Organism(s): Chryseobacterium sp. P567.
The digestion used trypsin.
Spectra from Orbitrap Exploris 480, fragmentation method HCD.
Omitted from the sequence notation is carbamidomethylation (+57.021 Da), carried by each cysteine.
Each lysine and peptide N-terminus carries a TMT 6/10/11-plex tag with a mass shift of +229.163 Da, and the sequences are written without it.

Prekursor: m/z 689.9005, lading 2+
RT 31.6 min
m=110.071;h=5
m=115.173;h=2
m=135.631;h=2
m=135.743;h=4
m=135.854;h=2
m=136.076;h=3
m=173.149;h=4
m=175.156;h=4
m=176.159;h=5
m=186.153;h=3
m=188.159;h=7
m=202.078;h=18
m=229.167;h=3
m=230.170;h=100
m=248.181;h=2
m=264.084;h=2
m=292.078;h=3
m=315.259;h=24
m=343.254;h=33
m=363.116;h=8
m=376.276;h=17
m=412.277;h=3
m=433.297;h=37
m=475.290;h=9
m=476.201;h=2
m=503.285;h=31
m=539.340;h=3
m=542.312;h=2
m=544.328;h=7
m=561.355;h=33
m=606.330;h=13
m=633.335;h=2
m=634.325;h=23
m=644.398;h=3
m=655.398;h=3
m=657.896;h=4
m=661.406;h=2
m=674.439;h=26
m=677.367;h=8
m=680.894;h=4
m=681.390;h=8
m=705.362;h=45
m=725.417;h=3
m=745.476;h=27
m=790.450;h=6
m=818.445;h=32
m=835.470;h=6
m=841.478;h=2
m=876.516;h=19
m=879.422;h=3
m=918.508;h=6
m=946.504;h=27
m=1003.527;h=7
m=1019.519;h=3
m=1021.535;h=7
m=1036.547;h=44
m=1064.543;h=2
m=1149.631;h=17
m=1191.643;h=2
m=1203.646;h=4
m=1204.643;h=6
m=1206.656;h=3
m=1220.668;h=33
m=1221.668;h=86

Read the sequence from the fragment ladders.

With m/z 689.9005 and charge 2+, the precursor has a neutral mass of 1377.786 Da.

The y-ion series, read from the C-terminus, with a start of 19.018 (water plus a proton):
y1 376.276: +357.258 = K(+229.16)
y2 433.297: +57.021 = G
y3 561.355: +128.058 = Q
y4 674.439: +113.084 = L/I
y5 745.476: +71.037 = A
y6 876.516: +131.040 = M
y7 1036.547: +160.031 = C(+57.02)
The gap from the last y ion to the whole peptide (MH+) is 342.25, which corresponds to L/I with the terminal +229.16

b ladder, starting at 1.007 for a proton, read from the N-terminus:
b1 343.254: +342.247 = L/I with the terminal +229.16
b2 503.285: +160.031 = C(+57.02)
b3 634.325: +131.040 = M
b4 705.362: +71.037 = A
b5 818.445: +113.083 = L/I
b6 946.504: +128.059 = Q
b7 1003.527: +57.023 = G
MH+ - H2O - last b ion: 357.26 = K(+229.16)

The peptide comes out as LCMALQGK, calculated mass 1377.788 Da. Note that the steps do not separate L from I.

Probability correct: 0.99
Matched peaks:
230.170,cleaved tag
264.084,internal-CM-CO
292.078,internal-CM
315.259,a1
343.254,b1
363.116,internal-CMA
376.276,y1
433.297,y2
475.290,a2
476.201,internal-CMAL
503.285,b2
544.328,y3-NH3
561.355,y3
606.330,a3
634.325,b3
674.439,y4
677.367,a4
680.894,precursor-H2O++
681.390,precursor-NH3++
705.362,b4
745.476,y5
790.450,a5
818.445,b5
876.516,y6
918.508,a6
946.504,b6
1003.527,b7
1019.519,y7-NH3
1036.547,y7